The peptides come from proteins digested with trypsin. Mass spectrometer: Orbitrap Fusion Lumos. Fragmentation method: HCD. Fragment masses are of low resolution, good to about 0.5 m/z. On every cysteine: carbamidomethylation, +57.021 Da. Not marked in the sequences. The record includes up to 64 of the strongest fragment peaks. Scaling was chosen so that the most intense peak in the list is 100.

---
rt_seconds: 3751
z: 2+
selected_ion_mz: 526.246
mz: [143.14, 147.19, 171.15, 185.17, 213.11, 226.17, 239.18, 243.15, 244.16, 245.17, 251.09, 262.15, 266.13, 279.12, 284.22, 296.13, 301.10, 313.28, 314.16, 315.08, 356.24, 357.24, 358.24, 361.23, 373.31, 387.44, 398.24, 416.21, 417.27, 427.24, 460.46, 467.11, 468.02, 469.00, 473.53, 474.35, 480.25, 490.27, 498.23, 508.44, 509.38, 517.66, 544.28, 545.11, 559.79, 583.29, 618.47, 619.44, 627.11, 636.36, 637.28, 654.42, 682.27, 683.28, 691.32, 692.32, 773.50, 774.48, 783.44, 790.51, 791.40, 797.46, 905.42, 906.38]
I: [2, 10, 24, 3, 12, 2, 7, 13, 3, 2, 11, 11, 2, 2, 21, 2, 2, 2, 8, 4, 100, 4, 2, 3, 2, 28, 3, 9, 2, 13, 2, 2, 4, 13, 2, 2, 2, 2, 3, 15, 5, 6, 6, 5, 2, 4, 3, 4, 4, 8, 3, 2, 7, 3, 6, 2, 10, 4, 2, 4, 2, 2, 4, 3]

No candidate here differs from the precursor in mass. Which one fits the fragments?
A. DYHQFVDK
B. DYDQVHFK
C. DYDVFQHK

Candidate A. b and y ions that find a matching peak: 14 for A, 7 for B and 8 for C.

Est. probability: 0.99
Peaks accounted for: 147.19 is y1+; 262.15 is y2+; 361.23 is y3+; 508.44 is y4+; 636.36 is y5+; 773.50 is y6+; 387.44 is y6++; 469.00 is y7++; 279.12 is b2+; 416.21 is b3+; 544.28 is b4+; 691.32 is b5+; 790.51 is b6+; 905.42 is b7+; 618.47 is y5-H2O+; 619.44 is y5-NH3+; 398.24 is b3-H2O+; 251.09 is a2+; 417.27 is b3+ isotope; 509.38 is y4+ isotope; 637.28 is y5+ isotope; 692.32 is b5+ isotope; 774.48 is y6+ isotope; 791.40 is b6+ isotope